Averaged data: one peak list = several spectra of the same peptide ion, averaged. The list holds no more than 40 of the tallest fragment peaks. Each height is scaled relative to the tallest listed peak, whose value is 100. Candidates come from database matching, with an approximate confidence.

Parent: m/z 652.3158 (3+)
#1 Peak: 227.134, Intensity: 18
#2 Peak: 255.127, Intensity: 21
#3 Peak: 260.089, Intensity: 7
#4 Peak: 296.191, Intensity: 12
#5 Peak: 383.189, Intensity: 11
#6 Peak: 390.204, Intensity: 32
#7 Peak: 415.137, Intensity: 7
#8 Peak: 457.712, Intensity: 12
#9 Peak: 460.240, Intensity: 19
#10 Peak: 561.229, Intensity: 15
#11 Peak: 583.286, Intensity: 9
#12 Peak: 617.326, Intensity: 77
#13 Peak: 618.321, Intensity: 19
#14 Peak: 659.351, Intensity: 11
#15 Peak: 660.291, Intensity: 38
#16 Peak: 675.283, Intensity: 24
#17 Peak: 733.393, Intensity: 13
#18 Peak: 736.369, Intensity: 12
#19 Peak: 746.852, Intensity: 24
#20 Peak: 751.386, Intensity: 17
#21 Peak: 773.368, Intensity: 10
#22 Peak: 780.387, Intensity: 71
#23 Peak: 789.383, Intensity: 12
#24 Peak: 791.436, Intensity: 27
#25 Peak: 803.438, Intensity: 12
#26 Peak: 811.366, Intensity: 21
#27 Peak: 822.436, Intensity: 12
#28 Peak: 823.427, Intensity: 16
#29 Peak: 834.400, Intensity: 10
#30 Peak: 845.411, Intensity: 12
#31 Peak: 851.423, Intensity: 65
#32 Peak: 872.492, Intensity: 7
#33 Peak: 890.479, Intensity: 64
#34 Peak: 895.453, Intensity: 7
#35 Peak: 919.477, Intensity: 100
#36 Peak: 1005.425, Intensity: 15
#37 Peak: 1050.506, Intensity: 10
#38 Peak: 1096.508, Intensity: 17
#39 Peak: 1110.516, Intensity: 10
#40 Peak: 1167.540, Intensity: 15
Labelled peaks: 383.19: int(PDIG) | 390.20: y4 | 415.14: int(DSPD) | 617.33: y6 | 618.32: y6 13C | 675.28: b6 | 746.85: y14^2 | 780.39: y7 | 834.40: y8-NH3 | 851.42: y8 | 1005.43: b9 | 1110.52: y10 | 1167.54: y11
Peptide: LFDSPDIGC[Carbamidomethyl]VAYNLGTGR, probability 0.99
PTMs: carbamidomethylation on C9
Calculated mass: 1953.9255 Da
Explained intensity: 42%
Bonds covered: 9 of 17
Order not fixed by the main ion series: L1-S4, P5-D6, N13-L14, G15-R18

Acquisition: Species: Zea mays. How were the ions fragmented? By CID.